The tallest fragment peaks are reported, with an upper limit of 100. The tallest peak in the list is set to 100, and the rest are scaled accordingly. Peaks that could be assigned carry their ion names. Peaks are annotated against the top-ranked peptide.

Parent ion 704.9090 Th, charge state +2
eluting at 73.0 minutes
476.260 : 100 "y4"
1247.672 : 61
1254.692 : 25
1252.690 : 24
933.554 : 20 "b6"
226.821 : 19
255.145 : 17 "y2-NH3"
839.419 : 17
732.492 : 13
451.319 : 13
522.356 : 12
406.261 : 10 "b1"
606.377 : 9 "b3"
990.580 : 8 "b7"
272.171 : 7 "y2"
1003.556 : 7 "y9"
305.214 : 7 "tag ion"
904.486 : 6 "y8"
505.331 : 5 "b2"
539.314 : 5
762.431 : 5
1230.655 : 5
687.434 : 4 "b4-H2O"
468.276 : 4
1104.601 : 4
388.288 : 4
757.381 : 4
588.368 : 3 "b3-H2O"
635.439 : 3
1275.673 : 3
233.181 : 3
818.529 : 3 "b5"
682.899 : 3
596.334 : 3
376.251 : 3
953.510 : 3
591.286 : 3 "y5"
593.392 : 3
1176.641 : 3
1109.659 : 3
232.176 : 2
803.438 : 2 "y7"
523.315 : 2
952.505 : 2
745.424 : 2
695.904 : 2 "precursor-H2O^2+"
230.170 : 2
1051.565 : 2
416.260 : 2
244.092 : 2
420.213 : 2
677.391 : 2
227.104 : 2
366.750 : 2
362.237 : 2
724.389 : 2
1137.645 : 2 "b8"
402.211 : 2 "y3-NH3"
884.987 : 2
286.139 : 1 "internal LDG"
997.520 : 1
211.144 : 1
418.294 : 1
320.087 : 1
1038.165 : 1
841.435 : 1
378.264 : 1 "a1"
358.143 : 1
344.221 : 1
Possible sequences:
  [TMTpro]-TVTVLDGFPR	0.99
Mods: a TMTpro tag on the N-terminus
Explained intensity: 43%
Taxon: Bdellovibrio bacteriovorus
Measured neutral mass: 1407.803 Da
Order not shown by the fragments: V4-L5, P9-R10

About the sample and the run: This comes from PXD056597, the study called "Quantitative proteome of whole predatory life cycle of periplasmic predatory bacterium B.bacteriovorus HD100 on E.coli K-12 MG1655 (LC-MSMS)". Species: Bdellovibrio bacteriovorus HD100. Sample details: strain: HD100 and K-12 MG1655; material: cell pellet; genotype: wild type; medium: Ca/HEPES buffer. Peptides were produced with trypsin as the protease. Spectrometer: Orbitrap Fusion Lumos.